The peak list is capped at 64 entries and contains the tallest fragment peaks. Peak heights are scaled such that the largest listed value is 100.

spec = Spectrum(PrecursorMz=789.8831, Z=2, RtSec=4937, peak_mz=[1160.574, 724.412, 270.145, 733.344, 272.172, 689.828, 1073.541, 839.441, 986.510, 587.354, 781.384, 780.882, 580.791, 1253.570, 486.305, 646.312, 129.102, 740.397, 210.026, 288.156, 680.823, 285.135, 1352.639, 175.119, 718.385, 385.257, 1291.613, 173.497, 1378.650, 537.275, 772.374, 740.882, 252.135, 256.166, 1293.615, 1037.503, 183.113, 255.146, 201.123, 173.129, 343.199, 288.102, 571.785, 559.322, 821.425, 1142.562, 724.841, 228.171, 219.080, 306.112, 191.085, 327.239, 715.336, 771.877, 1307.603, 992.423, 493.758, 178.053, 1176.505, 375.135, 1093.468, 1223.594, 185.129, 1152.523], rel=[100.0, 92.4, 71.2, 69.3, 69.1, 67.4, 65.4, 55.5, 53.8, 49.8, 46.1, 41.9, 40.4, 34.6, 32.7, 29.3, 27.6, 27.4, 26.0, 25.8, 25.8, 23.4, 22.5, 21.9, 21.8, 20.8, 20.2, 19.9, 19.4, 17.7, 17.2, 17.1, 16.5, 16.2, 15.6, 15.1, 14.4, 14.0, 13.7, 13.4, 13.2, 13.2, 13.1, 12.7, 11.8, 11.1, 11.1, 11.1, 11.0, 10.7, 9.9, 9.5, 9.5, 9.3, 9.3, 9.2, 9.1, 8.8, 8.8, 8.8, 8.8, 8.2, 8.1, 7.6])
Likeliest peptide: LSSMSSFDHTTLPR - 99%
Mods: none
Molecular formula: C67H107N19O23S
Backbone bonds with an ion: 13 of 13
Organism: Mus musculus
Observed mass: 1577.752 Da
Residues whose order the peaks leave open: none
Annotated peaks:
| m/z | ion |
|---|---|
| 173.129 | a2 |
| 175.119 | y1 |
| 183.113 | b2-H2O |
| 191.085 | int. SM-CO |
| 201.123 | b2 |
| 219.080 | int. SM |
| 255.146 | y2-NH3 |
| 270.145 | b3-H2O |
| 272.172 | y2 |
| 288.102 | int. SSM-H2O |
| 288.156 | b3 |
| 306.112 | int. SSM |
| 385.257 | y3 |
| 486.305 | y4 |
| 493.758 | y8++ |
| 537.275 | y9++ |
| 571.785 | y10-H2O++ |
| 580.791 | y10++ |
| 587.354 | y5 |
| 646.312 | y11++ |
| 680.823 | y12-H2O++ |
| 689.828 | y12++ |
| 724.412 | y6 |
| 733.344 | y13++ |
| 780.882 | prec-H2O++ |
| 781.384 | prec-H2O++ isotope |
| 821.425 | y7-H2O |
| 839.441 | y7 |
| 986.510 | y8 |
| 992.423 | b9 |
| 1073.541 | y9 |
| 1093.468 | b10 |
| 1142.562 | y10-H2O |
| 1160.574 | y10 |
| 1176.505 | b11-H2O |
| 1291.613 | y11 |
| 1307.603 | b12 |
| 1378.650 | y12 |

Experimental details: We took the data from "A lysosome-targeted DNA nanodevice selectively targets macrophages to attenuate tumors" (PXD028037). The sample derives from Mus musculus. Enzyme: trypsin. Precursors were fragmented using HCD; instrument: Orbitrap Fusion Lumos.